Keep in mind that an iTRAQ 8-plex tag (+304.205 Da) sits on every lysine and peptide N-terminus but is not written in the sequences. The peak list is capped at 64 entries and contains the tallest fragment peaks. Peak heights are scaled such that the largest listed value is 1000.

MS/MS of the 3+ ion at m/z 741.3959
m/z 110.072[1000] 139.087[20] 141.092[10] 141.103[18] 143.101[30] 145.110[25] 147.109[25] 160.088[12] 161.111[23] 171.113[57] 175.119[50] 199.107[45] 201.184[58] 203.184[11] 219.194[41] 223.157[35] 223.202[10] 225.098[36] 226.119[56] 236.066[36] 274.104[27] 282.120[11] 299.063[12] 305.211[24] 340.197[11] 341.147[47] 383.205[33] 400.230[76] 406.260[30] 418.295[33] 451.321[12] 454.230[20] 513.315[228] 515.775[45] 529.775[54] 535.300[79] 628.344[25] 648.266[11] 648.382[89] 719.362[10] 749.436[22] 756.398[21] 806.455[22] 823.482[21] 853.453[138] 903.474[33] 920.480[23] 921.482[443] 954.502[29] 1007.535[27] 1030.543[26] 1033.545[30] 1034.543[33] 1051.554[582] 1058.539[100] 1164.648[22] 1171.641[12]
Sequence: TEITGDHIPTPQDLPQR
Assignment confidence: very high
Competing matches: none found
PTMs: only the fixed ones
Theoretical neutral mass: 2221.1646 Da
Error: +0.6 ppm
Measured neutral mass: 2221.166 Da
Order not shown by the fragments: P15-Q16
Annotation:
immonium H: 110.072
int PT-CO: 171.113
y1: 175.119
int PT: 199.107
int PQ: 226.119
int TGD: 274.104
whole tag: 305.211
int PQD: 341.147
y3-NH3: 383.205
y3: 400.230
b1: 406.260
int PQDL: 454.230
y4: 513.315
b7++: 529.775
b2: 535.300
y5: 628.344
b3: 648.382
b4: 749.436
y6: 756.398
b5: 806.455
y7: 853.453
b6-H2O: 903.474
b6: 921.482
y8: 954.502
a7: 1030.543
y9-H2O: 1033.545
y9-H2O iso1: 1034.543
y9: 1051.554
b7: 1058.539
y10: 1164.648
b8: 1171.641

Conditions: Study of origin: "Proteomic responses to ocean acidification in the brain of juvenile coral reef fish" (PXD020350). Organism of origin: Acanthochromis polyacanthus. Experimental condition: material: whole brain; time: juvenile, 5 weeks old; extract: protein, tryptic peptides, SCX fractionated; mixed channels: control and elevated CO2 (short-term, long-term, inter-generational) for sensitive and tolerant parental phenotypes. Peptides were produced with trypsin as the protease. Tandem mass spectra were obtained on Q Exactive HF.